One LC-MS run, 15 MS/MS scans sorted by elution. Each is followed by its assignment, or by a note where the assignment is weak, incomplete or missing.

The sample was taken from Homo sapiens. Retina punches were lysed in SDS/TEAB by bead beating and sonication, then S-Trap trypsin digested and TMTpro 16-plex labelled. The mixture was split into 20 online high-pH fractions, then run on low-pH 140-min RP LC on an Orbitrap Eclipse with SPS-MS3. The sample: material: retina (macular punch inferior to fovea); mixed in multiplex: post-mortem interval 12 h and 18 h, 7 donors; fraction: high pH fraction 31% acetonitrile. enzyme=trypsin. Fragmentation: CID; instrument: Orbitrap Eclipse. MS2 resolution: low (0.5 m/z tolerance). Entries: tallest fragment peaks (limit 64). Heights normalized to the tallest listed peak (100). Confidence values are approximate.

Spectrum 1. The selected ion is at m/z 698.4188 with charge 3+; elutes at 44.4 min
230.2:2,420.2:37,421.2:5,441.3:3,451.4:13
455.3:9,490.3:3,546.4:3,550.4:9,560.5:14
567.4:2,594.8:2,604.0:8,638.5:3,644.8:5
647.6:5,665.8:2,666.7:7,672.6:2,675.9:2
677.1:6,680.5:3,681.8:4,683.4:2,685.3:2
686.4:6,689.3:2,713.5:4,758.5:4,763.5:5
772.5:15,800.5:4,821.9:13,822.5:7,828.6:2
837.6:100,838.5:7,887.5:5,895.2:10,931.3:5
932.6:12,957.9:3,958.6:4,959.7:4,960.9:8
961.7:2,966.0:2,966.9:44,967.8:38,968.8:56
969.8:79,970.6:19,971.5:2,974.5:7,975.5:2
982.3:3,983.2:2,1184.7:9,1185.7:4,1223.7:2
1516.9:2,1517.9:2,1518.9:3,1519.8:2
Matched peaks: 451.4 y1 +K(tmtpro); 550.4 y2 +V; 713.5 y3 +Y; 800.5 y4 +S; 887.5 y5 +S; 974.5 y6 +S; 1184.7 y8 +PI; 837.6 y10^2 +GK(tmtpro); 420.2 b1 +(tmtpro)-N(deam); 455.3 b3^2 +GK(tmtpro); 560.5 b5^2 +PI; 604.0 b6^2 +S; 647.6 b7^2 +S; 772.5 b9^2 +SY; 821.9 b10^2 +V; 828.6 y10-H2O^2; 638.5 b7-H2O^2; 763.5 b9-H2O^2; 421.2 b1 iso1; 975.5 y6 iso1; 1185.7 y8 iso1
Ranked matches:
1. (tmtpro)-N(deam)GK(tmtpro)PISSSYVK(tmtpro) (99%)

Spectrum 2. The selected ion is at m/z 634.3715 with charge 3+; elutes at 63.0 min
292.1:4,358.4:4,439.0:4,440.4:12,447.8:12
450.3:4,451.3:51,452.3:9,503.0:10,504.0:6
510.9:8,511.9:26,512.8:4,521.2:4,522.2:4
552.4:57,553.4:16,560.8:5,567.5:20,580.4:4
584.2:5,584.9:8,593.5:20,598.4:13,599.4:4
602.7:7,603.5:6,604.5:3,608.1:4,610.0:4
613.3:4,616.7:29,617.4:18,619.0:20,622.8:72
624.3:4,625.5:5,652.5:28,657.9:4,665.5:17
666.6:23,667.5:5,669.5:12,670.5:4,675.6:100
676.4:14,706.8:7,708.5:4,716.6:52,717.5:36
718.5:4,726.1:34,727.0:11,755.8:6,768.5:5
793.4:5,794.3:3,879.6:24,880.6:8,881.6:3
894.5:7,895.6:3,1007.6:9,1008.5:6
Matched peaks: 451.3 y1 +K(tmtpro); 552.4 y2 +T; 665.5 y3 +L; 894.5 y5 +NN(deam); 447.8 y5^2; 511.9 y6^2 +Q; 593.5 y7^2 +Y; 716.6 b4; 879.6 b5 +Y; 440.4 b5^2; 1007.6 b6 +Q; 619.0 b8^2 +NN(deam); 675.6 b9^2 +L; 726.1 b10^2 +T; 503.0 y6-H2O^2; 666.6 b9-H2O^2; 452.3 y1 iso1; 553.4 y2 iso1; 880.6 b5 iso1; 895.6 y5 iso1; 1008.5 b6 iso1
Ranked matches:
1. (tmtpro)-LNAIYQNN(deam)LTK(tmtpro) (50%)
2. (tmtpro)-LNAIYQN(deam)NLTK(tmtpro) (50%)

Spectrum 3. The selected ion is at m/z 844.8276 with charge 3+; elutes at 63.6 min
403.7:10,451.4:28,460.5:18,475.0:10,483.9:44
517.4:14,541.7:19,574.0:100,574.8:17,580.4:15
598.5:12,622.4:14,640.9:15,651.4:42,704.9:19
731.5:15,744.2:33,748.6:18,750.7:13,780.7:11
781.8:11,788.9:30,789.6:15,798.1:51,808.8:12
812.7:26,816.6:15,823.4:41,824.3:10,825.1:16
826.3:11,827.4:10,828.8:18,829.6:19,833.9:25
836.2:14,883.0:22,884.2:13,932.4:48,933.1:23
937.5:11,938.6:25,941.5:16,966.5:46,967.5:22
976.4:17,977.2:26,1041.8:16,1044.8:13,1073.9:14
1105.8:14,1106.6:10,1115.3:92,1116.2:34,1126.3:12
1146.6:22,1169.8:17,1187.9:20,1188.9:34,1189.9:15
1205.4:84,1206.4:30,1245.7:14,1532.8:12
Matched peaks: 451.4 y1 +K(tmtpro); 580.4 y2 +E; 651.4 y3 +A; 750.7 y4 +V; 938.6 y6 +TS; 541.7 b4^2; 640.9 b6^2 +VV; 704.9 b7^2 +Q; 748.6 b8^2 +S; 798.1 b9^2 +V; 941.5 b12^2 +TSV; 977.2 b13^2 +A; 1041.8 b14^2 +E; 788.9 b9-H2O^2; 883.0 b11-H2O^2
Ranked matches:
1. (tmtpro)-TK(tmtpro)EN(deam)VVQSVTSVAEK(tmtpro) (95%)

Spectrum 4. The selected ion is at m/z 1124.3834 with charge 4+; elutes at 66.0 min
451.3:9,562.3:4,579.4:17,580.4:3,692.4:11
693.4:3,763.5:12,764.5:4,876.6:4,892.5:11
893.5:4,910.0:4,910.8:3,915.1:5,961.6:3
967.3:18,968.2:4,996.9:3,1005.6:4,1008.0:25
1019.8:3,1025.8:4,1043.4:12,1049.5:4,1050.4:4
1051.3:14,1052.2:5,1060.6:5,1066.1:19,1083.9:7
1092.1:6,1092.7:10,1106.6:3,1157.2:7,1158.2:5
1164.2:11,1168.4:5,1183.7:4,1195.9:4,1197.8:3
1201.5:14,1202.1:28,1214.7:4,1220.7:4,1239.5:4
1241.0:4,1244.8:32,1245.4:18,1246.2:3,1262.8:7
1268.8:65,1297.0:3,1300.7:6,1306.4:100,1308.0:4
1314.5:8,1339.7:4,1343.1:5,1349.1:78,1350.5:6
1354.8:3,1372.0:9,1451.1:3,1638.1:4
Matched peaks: 451.3 y1 +K(tmtpro); 579.4 y2 +Q; 692.4 y3 +L; 763.5 y4 +A; 892.5 y5 +E; 1005.6 y6 +L; 1220.7 y8 +TN; 1197.8 y21^2; 967.3 b9^2; 1051.3 b11^2 +PA; 1157.2 b13^2 +PD; 1314.5 b17^2; 1372.0 b18^2 +N(deam); 1638.1 b24^2; 1164.2 b26^3 +TN; 1244.8 b28^3 +LE; 1268.8 b29^3 +A; 1306.4 b30^3 +L; 1349.1 b31^3 +Q; 562.3 y2-NH3; 580.4 y2 iso1; 693.4 y3 iso1; 764.5 y4 iso1; 893.5 y5 iso1
Ranked matches:
1. (tmtpro)-K(tmtpro)K(tmtpro)PTPIQLNPAPDGSAVN(deam)GTSSAETNLEALQK(tmtpro) (85%)
2. none of these (15%)

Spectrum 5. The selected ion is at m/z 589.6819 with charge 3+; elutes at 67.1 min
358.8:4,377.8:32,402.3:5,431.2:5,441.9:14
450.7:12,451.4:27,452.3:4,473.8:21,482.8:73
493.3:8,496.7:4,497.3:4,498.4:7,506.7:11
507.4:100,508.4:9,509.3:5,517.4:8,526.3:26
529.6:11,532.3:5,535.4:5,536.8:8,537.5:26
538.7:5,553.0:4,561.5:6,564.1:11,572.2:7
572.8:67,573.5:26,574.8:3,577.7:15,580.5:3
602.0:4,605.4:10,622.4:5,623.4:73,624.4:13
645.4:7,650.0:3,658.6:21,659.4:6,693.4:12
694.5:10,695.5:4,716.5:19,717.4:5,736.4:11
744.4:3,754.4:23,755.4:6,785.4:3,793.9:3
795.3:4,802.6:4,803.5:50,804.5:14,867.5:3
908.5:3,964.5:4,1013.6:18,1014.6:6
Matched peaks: 451.4 y1 +K(tmtpro); 508.4 y2 +G; 623.4 y3 +N(deam); 754.4 y4 +M; 377.8 y4^2; 867.5 y5 +I; 964.5 y6 +P; 482.8 y6^2; 526.3 y7^2 +S; 532.3 b2 +(tmtpro)-NI; 645.4 b3 +L; 716.5 b4 +A; 803.5 b5 +S; 402.3 b5^2; 450.7 b6^2 +P; 1013.6 b7 +I; 507.4 b7^2; 572.8 b8^2 +M; 605.4 y3-H2O; 736.4 y4-H2O; 441.9 b6-H2O^2; 452.3 y1 iso1; 624.4 y3 iso1; 717.4 b4 iso1; 755.4 y4 iso1; 804.5 b5 iso1; 1014.6 b7 iso1
Ranked matches:
1. (tmtpro)-NILASPIMN(deam)GK(tmtpro) (98%)

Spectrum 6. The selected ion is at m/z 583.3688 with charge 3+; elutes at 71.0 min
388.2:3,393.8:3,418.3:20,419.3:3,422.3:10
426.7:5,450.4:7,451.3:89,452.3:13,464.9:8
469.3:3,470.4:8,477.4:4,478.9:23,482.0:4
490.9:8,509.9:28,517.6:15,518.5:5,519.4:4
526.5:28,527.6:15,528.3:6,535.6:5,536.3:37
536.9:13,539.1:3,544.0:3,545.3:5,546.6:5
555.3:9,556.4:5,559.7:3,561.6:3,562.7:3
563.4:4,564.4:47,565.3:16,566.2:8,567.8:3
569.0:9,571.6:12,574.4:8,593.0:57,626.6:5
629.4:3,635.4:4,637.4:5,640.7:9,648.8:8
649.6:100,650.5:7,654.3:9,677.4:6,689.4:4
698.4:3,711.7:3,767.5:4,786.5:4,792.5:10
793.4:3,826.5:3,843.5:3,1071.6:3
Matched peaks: 451.3 y1 +K(tmtpro); 564.4 y2 +L; 677.4 y3 +L; 792.5 y4 +D; 482.0 y6^2 +GI; 418.3 b1 +(tmtpro)-I; 786.5 b4 +PN(deam)R; 843.5 b5 +G; 422.3 b5^2; 478.9 b6^2 +I; 1071.6 b7 +D; 536.3 b7^2; 593.0 b8^2 +L; 649.6 b9^2 +L; 640.7 b9-H2O^2; 419.3 b1 iso1; 452.3 y1 iso1; 565.3 y2 iso1; 793.4 y4 iso1
Ranked matches:
1. (tmtpro)-IPN(deam)RGIDLLK(tmtpro) (95%)

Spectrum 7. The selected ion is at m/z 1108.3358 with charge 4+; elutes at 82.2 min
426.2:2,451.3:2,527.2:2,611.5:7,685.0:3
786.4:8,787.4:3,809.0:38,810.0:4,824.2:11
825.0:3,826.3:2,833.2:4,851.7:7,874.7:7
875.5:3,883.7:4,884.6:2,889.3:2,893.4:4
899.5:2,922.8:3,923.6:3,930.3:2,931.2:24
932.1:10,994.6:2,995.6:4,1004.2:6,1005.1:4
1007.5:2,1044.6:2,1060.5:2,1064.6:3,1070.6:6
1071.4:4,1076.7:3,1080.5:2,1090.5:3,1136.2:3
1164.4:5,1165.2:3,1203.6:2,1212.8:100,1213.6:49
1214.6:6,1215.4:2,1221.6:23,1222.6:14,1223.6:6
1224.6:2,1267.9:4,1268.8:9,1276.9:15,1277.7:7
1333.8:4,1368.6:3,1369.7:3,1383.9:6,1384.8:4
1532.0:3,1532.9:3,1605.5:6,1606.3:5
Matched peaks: 451.3 y1 +K(tmtpro); 1368.6 y9; 685.0 y9^2; 1164.4 y16^2; 1212.8 y17^2 +P; 809.0 y17^3; 1276.9 y18^2 +Q; 1383.9 y20^2 +TL; 1605.5 y24^2; 893.4 b5; 994.6 b6 +T; 1221.6 b8 +NL; 1532.0 b23^2; 1090.5 b7-H2O; 824.2 b12-H2O^2; 931.2 b14-H2O^2; 1222.6 b8 iso1; 1369.7 y9 iso1
Ranked matches:
1. (tmtpro)-TLQM(ox)VTNLPC(cam)SVTLQPGPEDAGK(tmtpro)PC(cam)GIDFEVK(tmtpro) (90%)

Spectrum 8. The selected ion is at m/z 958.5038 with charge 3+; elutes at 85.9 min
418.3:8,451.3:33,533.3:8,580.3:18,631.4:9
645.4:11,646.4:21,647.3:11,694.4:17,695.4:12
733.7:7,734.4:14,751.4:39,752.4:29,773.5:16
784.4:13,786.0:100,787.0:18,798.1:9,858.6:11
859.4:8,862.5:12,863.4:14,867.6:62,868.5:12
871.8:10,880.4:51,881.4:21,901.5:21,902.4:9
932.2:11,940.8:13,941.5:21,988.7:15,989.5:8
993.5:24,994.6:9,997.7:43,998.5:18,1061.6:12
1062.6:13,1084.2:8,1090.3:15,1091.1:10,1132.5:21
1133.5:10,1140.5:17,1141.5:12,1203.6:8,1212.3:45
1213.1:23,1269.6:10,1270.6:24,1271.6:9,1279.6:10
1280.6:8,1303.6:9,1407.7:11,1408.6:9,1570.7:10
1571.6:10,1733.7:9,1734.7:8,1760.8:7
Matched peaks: 451.3 y1 +K(tmtpro); 580.3 y2 +E; 752.4 y4 +GN(deam); 880.4 y5 +Q; 993.5 y6 +L; 1140.5 y7 +F; 1303.6 y8 +Y; 733.7 y9^2 +Y; 798.1 y10^2 +Q; 871.8 y11^2 +F; 418.3 b1 +(tmtpro)-L; 645.4 b3 +NL; 773.5 b4 +Q; 901.5 b5 +Q; 1132.5 b8 +SGS; 1279.6 b9 +F; 1407.7 b10 +Q; 1570.7 b11 +Y; 786.0 b11^2; 1733.7 b12 +Y; 867.6 b12^2; 997.7 b14^2 +FL; 1061.6 b15^2 +Q; 1090.3 b16^2 +G; 1212.3 b18^2 +N(deam)E; 863.4 y5-NH3; 631.4 b9-H2O^2; 858.6 b12-H2O^2; 862.5 y11-H2O^2 or y5-H2O; 988.7 b14-H2O^2 or b6; 881.4 y5 iso1; 902.4 b5 iso1; 994.6 y6 iso1; 1133.5 b8 iso1; 1141.5 y7 iso1; 1280.6 b9 iso1; 1408.6 b10 iso1; 1571.6 b11 iso1; 1734.7 b12 iso1
Ranked matches:
1. (tmtpro)-LNLQQSGSFQYYFLQGN(deam)EK(tmtpro) (85%)
2. (tmtpro)-LNLQQSGSFQYYFLQ(deam)GNEK(tmtpro) (10%)

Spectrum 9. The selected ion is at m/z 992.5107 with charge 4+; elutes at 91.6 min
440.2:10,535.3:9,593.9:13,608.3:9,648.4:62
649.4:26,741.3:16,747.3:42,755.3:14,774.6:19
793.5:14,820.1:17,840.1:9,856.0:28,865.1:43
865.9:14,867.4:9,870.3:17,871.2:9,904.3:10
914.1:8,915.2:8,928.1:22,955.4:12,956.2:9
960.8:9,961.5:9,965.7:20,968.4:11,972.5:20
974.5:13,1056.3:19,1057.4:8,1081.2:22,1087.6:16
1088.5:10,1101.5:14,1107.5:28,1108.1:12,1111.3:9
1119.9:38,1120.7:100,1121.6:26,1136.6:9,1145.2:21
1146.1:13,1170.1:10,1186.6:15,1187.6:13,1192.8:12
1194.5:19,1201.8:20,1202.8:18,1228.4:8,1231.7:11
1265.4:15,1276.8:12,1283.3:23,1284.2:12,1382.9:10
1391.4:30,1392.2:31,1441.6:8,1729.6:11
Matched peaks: 608.3 y5; 755.3 y6 +F; 870.3 y7 +D; 1056.3 y9 +AD; 1228.4 y11 +TA; 865.1 y16^2; 1081.2 y17^2 +K(tmtpro); 1201.8 y19^2 +LQ; 1283.3 y20^2 +Y; 1391.4 y22^2 +N(deam)T; 928.1 y22^3; 960.8 y23^3 +V; 1107.5 y28^3; 535.3 b2 +(tmtpro)-MV; 648.4 b3 +I; 972.5 b7; 1087.6 b8 +D; 1186.6 b9 +V; 1119.9 b15^2; 968.4 y8-NH3; 1111.3 b15-H2O^2; 856.0 y16-H2O^2 or y20^3; 1145.2 y18^2 or y29^3; 649.4 b3 iso1; 871.2 y7 iso1; 1057.4 y9 iso1; 1088.5 b8 iso1; 1187.6 b9 iso1
Ranked matches:
1. (tmtpro)-MVIPGGIDVN(deam)TYLQK(tmtpro)PSQGMTAADDFFQGTR (80%)
2. none of these (20%)

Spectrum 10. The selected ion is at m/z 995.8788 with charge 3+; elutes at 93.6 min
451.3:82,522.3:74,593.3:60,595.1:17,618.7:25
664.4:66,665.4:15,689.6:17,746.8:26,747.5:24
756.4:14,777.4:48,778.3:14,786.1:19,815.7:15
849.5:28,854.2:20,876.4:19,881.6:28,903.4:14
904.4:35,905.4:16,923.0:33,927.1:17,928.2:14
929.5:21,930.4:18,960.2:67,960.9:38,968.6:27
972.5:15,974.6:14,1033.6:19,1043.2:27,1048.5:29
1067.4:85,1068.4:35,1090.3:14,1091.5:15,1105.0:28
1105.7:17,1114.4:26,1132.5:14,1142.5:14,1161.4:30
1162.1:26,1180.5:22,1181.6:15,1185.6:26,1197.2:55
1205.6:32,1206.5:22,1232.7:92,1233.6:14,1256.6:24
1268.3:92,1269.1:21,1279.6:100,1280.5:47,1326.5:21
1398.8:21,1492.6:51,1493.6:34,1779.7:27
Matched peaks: 451.3 y1 +K(tmtpro); 522.3 y2 +A; 593.3 y3 +A; 664.4 y4 +A; 777.4 y5 +I; 1048.5 y8 +GDV; 747.5 y13^2; 854.2 y15^2 +NV; 903.4 y16^2 +V; 960.2 y17^2 +L; 904.4 b5; 1067.4 b6 +Y; 1180.5 b7 +L; 1279.6 b8 +V; 1492.6 b10 +NV; 746.8 b10^2; 1779.7 b13 +SSI; 1105.0 b18^2; 1161.4 b19^2 +I; 1197.2 b20^2 +A; 1232.7 b21^2 +A; 1268.3 b22^2 +A; 881.6 b13-H2O^2; 876.4 a5 or y6; 665.4 y4 iso1; 778.3 y5 iso1; 905.4 b5 iso1; 1068.4 b6 iso1; 1181.6 b7 iso1; 1280.5 b8 iso1; 1493.6 b10 iso1
Ranked matches:
1. (tmtpro)-THC(triox)PIYLVNVSSISAGDVIAAAK(tmtpro) (80%)
2. none of these (20%)

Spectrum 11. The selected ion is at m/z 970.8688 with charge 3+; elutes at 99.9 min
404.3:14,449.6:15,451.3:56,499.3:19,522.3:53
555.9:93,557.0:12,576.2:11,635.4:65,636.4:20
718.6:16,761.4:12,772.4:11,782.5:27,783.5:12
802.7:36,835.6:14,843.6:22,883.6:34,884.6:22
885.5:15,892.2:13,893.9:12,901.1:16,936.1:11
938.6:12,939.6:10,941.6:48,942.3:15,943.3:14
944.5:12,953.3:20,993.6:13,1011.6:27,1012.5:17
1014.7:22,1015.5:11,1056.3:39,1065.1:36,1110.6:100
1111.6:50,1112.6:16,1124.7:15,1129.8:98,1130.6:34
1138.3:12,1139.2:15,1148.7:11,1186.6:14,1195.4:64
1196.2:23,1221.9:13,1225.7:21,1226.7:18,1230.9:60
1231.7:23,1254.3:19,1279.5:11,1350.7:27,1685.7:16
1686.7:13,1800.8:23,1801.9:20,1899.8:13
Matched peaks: 451.3 y1 +K(tmtpro); 522.3 y2 +A; 635.4 y3 +L; 782.5 y4 +F; 883.6 y5 +T; 1011.6 y6 +Q; 1124.7 y7 +L; 1225.7 y8 +T; 1800.8 y13; 901.1 y13^2; 1254.3 y20^2; 404.3 b1 +(tmtpro)-V; 761.4 b5; 499.3 b7^2 +HV; 1110.6 b8 +L; 555.9 b8^2; 718.6 b11^2 +PLD; 1685.7 b13 +C(triox)V; 893.9 b14^2 +T; 1899.8 b15 +L; 1014.7 b16^2 +Q; 1065.1 b17^2 +T; 1195.4 b19^2 +FL; 1230.9 b20^2 +A; 993.6 y6-H2O; 892.2 y13-H2O^2; 941.6 b15-H2O^2; 1056.3 b17-H2O^2; 1129.8 b18-H2O^2; 843.6 b13^2 or y12-H2O^2; 1186.6 b19-NH3^2 or b19-H2O^2; 636.4 y3 iso1; 783.5 y4 iso1; 884.6 y5 iso1; 1012.5 y6 iso1; 1111.6 b8 iso1; 1226.7 y8 iso1; 1686.7 b13 iso1; 1801.9 y13 iso1
Ranked matches:
1. (tmtpro)-VGADNHVLPLDC(triox)VTLQTFLAK(tmtpro) (85%)
2. none of these (15%)

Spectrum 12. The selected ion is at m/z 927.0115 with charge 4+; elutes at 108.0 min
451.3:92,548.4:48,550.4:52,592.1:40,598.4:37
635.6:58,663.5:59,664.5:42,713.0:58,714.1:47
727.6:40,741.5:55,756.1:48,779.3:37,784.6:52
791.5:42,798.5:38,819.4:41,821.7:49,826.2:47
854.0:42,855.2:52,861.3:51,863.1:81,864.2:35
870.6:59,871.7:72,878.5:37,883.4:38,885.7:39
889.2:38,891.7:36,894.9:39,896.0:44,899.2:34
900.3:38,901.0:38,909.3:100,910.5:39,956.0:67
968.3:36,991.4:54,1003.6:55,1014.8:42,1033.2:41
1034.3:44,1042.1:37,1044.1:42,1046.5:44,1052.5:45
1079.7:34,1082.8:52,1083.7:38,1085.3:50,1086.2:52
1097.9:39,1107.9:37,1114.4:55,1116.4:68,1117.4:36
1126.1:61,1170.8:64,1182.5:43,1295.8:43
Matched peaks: 451.3 y1 +K(tmtpro); 550.4 y2 +V; 663.5 y3 +I; 1097.9 y18^2; 1126.1 y19^2 +G; 900.3 b16^2; 1114.4 b21^2; 1170.8 b22^2 or b9
Ranked matches:
1. (tmtpro)-DGSVPLPAEVLAGGC(cam)AGGSQVIFTNPLEIVK(tmtpro) with an M+1 precursor (90%)

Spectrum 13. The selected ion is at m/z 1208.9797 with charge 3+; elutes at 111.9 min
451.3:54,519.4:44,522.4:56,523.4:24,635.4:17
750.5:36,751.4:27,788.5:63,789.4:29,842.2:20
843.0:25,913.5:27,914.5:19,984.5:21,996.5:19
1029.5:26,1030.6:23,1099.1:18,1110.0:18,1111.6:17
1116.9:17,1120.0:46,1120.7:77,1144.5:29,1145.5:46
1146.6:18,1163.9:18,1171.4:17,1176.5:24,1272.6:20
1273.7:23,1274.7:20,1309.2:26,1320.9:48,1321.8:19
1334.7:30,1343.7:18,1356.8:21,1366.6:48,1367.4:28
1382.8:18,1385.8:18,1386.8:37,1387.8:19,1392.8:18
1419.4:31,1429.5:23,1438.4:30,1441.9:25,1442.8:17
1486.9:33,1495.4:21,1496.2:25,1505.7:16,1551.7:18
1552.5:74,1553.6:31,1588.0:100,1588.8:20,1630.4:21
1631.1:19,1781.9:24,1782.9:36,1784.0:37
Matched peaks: 451.3 y1 +K(tmtpro); 522.4 y2 +A; 635.4 y3 +I; 750.5 y4 +D; 913.5 y5 +Y; 984.5 y6 +A; 1144.5 y7 +C(cam); 1272.6 y8 +Q; 1385.8 y9 +I; 519.4 b2 +(tmtpro)-TL; 788.5 b5 +PGD; 1029.5 b8 +PGS; 1441.9 b12; 842.2 b14^2 +QL; 1781.9 b15 +V; 1120.0 b19^2; 1176.5 b20^2 +I; 1320.9 b22^2 +QC(cam); 1495.4 b25^2 +AYD; 1551.7 b26^2 +I; 523.4 y2 iso1; 789.4 b5 iso1; 914.5 y5 iso1; 1442.8 b12 iso1
Ranked matches:
1. (tmtpro)-TLPGDPGSPTDVQLVTQ(deam)QVIQC(cam)AYDIAK(tmtpro) with an M+1 precursor (30%)
2. (tmtpro)-TLPGDPGSPTDVQLVTQQ(deam)VIQC(cam)AYDIAK(tmtpro) with an M+1 precursor (25%)
3. (tmtpro)-TLPGDPGSPTDVQ(deam)LVTQQVIQC(cam)AYDIAK(tmtpro) with an M+1 precursor (20%)
4. (tmtpro)-TLPGDPGSPTDVQLVTQQVIQ(deam)C(cam)AYDIAK(tmtpro) with an M+1 precursor (10%)
5. none of these (15%)

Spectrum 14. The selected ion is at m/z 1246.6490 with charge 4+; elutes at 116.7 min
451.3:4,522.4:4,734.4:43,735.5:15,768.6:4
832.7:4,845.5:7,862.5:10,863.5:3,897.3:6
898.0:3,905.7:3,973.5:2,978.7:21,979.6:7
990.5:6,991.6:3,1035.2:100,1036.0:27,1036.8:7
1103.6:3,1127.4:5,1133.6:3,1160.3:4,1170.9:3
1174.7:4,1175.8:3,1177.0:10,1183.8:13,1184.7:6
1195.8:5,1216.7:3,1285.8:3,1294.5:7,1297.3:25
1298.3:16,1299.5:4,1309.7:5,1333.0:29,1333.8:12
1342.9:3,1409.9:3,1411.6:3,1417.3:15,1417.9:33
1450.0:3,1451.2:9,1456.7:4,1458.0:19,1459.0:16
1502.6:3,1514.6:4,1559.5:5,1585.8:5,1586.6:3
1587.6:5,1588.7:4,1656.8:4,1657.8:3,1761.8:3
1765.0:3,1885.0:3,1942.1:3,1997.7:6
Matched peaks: 451.3 y1 +K(tmtpro); 522.4 y2 +A; 734.4 y4 +PD; 862.5 y5 +Q; 1103.6 y7 +LQ; 1174.7 y8 +A; 1160.3 y17^2; 1195.8 y18^2 +A; 1458.0 y23^2; 1514.6 y24^2 +L; 1294.5 b8; 768.6 b10^2 +LQ; 978.7 b13^2 +QEY; 1035.2 b14^2 +L; 1183.8 b17^2 +PSL; 1297.3 b19^2 +QV; 1333.0 b20^2 +A; 845.5 y5-NH3; 973.5 y6-NH3; 1285.8 y9-NH3; 735.5 y4 iso1; 863.5 y5 iso1; 1175.8 y8 iso1
Ranked matches:
1. (tmtpro)-RGPEC(cam)VQYLQQEYLPSLQVAPEIIQEFC(cam)QALQQPDAK(tmtpro) with an M+1 precursor (75%)
2. none of these (25%)

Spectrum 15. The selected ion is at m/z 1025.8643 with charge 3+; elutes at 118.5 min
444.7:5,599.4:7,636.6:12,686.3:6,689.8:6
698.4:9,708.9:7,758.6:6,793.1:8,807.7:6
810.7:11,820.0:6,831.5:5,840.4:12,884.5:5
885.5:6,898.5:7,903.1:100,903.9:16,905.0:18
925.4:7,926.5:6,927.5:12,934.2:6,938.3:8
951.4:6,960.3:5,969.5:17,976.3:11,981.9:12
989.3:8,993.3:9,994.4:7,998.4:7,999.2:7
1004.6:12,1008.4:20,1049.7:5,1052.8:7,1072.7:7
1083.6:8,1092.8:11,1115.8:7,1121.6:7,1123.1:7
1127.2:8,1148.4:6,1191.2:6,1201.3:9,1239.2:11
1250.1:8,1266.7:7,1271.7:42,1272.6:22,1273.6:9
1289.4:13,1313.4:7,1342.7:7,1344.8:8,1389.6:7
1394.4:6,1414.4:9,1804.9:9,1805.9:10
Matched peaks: 599.4 y5; 698.4 y6 +V; 898.5 y8 +SI; 1271.7 y11 +PEF; 636.6 y11^2; 1342.7 y12 +A; 1123.1 y20^2; 831.5 b5; 810.7 b12^2; 1804.9 b14 +NA; 903.1 b14^2; 1239.2 b20^2; 1272.6 y11 iso1; 1805.9 b14 iso1
Ranked matches:
1. (tmtpro)-GLDLQGFLNDLENAPEFSIVVLHAC(cam) (90%)